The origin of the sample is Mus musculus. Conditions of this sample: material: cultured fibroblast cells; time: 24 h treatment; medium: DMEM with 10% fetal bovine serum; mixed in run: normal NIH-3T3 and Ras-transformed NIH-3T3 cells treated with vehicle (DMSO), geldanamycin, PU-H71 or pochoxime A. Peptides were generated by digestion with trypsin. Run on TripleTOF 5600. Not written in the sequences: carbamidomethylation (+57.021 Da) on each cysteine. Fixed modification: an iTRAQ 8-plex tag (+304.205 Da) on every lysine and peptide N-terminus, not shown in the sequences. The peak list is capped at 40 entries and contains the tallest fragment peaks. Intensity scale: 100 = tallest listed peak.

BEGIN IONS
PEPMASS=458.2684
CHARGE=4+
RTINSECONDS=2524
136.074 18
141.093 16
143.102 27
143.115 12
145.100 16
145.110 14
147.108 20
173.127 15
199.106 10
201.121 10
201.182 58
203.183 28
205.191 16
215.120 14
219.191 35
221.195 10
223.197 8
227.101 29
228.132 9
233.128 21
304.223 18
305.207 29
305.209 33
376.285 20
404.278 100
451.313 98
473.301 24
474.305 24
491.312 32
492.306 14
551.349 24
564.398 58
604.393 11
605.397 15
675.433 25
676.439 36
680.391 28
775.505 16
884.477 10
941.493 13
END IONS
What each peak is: 305.21 intact tag, 376.29 a1, 404.28 b1, 451.31 y1, 551.35 b2, 564.40 y2, 680.39 b3, 884.48 b5, 941.49 b6
Proposed peptide: VFEFGGPEVLK [99%]
Elemental formula: C73[13C]14H136N18[15N]2O22; Calculated monoisotopic mass: 1829.0548 Da; Mass error: -5.6 ppm; Matched intensity: 38%; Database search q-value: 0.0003; Protein: Quinone oxidoreductase (Cryz, P47199); Residues: 13-23; Taxon: Mus musculus; Order not shown by the fragments: F4-G5, P7-V9